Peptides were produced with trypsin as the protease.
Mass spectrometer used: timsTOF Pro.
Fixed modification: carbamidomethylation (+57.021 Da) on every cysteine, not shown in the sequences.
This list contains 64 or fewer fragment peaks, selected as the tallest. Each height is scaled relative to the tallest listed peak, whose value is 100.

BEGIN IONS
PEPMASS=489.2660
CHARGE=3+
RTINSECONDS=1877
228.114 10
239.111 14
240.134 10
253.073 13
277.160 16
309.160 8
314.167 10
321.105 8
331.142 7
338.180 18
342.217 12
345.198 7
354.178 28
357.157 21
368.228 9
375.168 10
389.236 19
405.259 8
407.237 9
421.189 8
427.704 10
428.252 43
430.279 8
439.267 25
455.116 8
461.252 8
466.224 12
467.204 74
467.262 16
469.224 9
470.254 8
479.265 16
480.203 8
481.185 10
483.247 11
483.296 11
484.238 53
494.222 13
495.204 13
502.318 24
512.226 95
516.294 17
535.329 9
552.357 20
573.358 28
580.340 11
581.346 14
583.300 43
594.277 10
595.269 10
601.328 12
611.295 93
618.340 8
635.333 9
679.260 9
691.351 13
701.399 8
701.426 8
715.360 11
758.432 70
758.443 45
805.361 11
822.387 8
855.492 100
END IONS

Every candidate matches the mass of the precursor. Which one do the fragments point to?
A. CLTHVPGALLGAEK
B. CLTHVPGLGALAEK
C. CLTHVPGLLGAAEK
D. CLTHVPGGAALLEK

CLTHVPGGAALLEK, choice D. Counting the matched b and y ions gives 7 for A, 7 for B, 7 for C and 11 for D.

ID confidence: 99%
Peak annotations: 338.180 [int. THV], 354.178 [int. PGGAA], 357.157 [b3-H2O], 375.168 [b3], 389.236 [y3], 428.252 [y9++], 467.262 [int. PGGAAL], 494.222 [b4-H2O], 502.318 [y4], 512.226 [b4], 573.358 [y5], 583.300 [a5], 611.295 [b5], 701.426 [y7], 758.443 [y8], 822.387 [b8], 855.492 [y9]